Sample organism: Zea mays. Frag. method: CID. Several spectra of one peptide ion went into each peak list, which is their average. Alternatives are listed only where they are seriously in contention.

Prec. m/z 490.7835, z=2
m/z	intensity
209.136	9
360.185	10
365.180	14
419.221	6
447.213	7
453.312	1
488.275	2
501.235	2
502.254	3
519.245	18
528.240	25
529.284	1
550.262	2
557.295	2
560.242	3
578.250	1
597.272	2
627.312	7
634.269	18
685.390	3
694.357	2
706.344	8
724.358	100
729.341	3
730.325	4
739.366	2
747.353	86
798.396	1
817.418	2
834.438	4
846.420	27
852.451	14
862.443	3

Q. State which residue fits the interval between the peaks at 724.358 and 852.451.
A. For a gap of 128.093, the match is lysine (K), with residue mass 128.095.

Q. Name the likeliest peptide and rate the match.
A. KKPVYSMK (0.99)

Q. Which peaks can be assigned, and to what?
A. 360.185: internal PVY, 365.180: y3, 447.213: internal PVYS, 453.312: b4, 488.275: internal KPVY, 528.240: y4, 578.250: internal PVYSM, 627.312: y5, 685.390: b6-H2O, 706.344: y6-H2O, 724.358: y6, 817.418: b7-NH3, 834.438: b7, 852.451: y7

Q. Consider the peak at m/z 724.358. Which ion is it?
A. You are looking at y6 at m/z 724.358, which corresponds to the last 6 residues (PVYSMK), charge 1+.

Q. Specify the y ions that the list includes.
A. y3, y4, y5, y6 and y7.

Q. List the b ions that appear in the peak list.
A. b4 and b7.